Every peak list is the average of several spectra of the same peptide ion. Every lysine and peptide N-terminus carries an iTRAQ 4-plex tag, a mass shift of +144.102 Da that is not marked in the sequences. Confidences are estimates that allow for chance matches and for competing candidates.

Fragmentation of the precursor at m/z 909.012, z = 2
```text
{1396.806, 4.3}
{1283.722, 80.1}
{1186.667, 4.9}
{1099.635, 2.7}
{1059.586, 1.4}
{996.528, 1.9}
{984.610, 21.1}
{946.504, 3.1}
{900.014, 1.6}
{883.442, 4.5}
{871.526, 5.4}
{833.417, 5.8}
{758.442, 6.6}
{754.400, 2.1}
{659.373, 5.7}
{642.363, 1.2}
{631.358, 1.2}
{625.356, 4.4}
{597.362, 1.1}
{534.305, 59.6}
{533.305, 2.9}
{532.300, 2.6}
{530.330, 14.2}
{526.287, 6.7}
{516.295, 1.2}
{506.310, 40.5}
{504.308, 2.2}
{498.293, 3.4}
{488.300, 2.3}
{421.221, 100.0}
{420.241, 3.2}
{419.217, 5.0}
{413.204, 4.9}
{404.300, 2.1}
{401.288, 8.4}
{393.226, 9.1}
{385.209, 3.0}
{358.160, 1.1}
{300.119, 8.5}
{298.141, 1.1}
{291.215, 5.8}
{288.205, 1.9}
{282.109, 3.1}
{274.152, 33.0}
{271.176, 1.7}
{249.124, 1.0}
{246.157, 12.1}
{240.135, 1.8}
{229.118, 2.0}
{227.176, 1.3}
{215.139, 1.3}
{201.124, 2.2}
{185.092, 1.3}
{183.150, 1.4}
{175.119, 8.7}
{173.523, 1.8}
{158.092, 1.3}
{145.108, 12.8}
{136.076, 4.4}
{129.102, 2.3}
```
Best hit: EFIPSDLLVEEILR
Assignment confidence: 99%
Molecular formula: C81[13C]3H137N18[15N]O25
Stretches of unproven order: none
Assignments: 145.108 whole tag | 158.092 y1-NH3 | 175.119 y1 | 185.092 int PS | 201.124 int DL-CO | 227.176 int LL | 229.118 int DL | 246.157 a1 | 271.176 y2-NH3 | 274.152 b1 | 282.109 int PSD-H2O | 288.205 y2 | 300.119 int PSD | 358.160 int VEE | 393.226 a2 | 401.288 y3 | 413.204 int IPSD | 421.221 b2 | 506.310 a3 | 516.295 b3-H2O | 526.287 int PSDLL | 530.330 y4 | 534.305 b3 | 625.356 int PSDLLV | 631.358 b4 | 642.363 y11(2+) | 659.373 y5 | 758.442 y6 | 833.417 b6 | 871.526 y7 | 900.014 p-H2O(2+) | 946.504 b7 | 984.610 y8 | 1059.586 b8 | 1099.635 y9 | 1186.667 y10 | 1283.722 y11 | 1396.806 y12

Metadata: The sample was prepared from Plasmodium falciparum. Fragmented using HCD.